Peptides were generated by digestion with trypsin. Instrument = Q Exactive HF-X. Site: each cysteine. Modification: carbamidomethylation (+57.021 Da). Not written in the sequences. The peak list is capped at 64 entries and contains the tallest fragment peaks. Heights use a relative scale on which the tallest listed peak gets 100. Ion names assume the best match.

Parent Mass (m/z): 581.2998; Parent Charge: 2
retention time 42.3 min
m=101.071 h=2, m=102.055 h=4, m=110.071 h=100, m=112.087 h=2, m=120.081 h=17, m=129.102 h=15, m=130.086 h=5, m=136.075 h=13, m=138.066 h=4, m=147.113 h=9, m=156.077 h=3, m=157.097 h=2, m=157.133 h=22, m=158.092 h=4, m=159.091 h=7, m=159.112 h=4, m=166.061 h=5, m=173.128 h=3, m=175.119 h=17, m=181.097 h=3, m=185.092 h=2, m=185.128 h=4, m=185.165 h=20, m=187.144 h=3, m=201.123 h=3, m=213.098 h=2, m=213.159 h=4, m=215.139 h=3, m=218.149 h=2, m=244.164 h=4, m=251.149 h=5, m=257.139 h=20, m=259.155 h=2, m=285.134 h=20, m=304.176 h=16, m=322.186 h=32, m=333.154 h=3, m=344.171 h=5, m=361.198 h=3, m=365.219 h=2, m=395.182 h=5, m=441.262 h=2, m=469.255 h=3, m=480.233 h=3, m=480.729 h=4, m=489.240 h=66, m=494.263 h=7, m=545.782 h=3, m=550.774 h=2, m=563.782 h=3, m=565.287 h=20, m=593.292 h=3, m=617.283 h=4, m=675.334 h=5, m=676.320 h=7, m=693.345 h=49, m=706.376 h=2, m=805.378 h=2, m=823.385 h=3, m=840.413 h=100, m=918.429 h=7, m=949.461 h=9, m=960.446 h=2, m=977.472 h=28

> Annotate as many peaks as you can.
175.119,y1
361.198,y2
565.287,y4
693.345,y5
840.413,y6
977.472,y7
489.240,y7(2+)
545.782,y8(2+)
185.128,b2
322.186,b3
469.255,b4
158.092,y1-NH3
344.171,y2-NH3
676.320,y5-NH3
823.385,y6-NH3
960.446,y7-NH3
480.729,y7-NH3(2+)
304.176,b3-H2O
157.133,a2
441.262,a4
251.149,int(IH)
257.139,int(HF-CO)
285.134,int(HF)
333.154,int(FQG)
101.071,Q immonium
110.071,H immonium
112.087,R-NH3 immonium
120.081,F immonium
159.091,W immonium

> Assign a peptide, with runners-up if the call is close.
AIHFQGFWR (almost certain)